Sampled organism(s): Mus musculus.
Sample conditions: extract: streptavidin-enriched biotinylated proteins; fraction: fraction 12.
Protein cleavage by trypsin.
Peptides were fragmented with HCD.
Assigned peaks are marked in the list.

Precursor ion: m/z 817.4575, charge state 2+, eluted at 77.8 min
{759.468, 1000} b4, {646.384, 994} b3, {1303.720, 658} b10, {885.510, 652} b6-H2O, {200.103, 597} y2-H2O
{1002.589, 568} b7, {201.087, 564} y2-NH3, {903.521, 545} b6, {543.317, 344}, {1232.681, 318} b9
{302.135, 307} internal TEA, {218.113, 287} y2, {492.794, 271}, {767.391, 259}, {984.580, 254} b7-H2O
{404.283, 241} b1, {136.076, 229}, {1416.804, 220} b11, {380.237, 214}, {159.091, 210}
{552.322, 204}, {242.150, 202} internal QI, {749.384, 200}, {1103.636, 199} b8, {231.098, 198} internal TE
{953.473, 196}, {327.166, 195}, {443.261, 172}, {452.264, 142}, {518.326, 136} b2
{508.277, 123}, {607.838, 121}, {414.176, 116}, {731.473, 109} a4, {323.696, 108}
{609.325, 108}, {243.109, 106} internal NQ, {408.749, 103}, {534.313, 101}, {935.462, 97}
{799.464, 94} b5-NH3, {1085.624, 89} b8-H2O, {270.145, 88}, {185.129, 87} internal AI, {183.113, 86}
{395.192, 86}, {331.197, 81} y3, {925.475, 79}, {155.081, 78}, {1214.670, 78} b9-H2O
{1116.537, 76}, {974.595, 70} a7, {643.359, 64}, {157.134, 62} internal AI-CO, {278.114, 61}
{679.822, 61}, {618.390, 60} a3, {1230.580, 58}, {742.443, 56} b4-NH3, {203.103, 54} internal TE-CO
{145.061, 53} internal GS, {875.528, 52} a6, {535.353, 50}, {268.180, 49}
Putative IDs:
  [TMTpro]-VNQIGSVTEAIQA (very strong)
Molecular formula: C64[13C]7H121N17[15N]2O24
Precursor mass error: -0.2 ppm
Intensity explained: 67%
Bonds covered: 10 of 12
From protein: Gamma-enolase (Eno2, P17183)
Protein positions: 344-356
Specificity: one end was not made by the enzyme
Order not shown by the fragments: G5-S6, Q12-A13